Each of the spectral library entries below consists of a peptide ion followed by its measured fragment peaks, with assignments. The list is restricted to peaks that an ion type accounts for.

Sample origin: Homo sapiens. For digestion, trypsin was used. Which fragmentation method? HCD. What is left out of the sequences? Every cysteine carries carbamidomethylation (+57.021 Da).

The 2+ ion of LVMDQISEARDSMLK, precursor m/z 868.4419
129.103(189) y1-H2O; 130.087(98) y1-NH3; 147.113(273) y1
185.165(621) a2; 213.159(472) b2; 244.092(84) internal DQ
247.076(36) internal MD; 260.196(188) y2; 375.136(217) internal MDQ
459.225(83) b4; 478.270(235) y4; 488.217(64) internal MDQI
587.286(226) b5; 630.813(68) y11-NH3(2+); 639.332(256) y11(2+)
673.337(69) b12(2+); 696.842(89) y12(2+); 762.357(506) y13(2+)
762.863(518) y13(2+) isotope; 811.901(169) y14(2+); 820.440(331) y7
859.428(72) prec-H2O(2+); 859.933(129) prec-NH3(2+); 949.483(72) y8
1018.490(131) y9-H2O; 1036.507(999) y9; 1149.587(440) y10
1258.620(298) b11; 1277.651(248) y11; 1392.674(278) y12
1476.692(214) b13; 1523.714(383) y13; 1589.761(260) b14
Assignment confidence: 0.99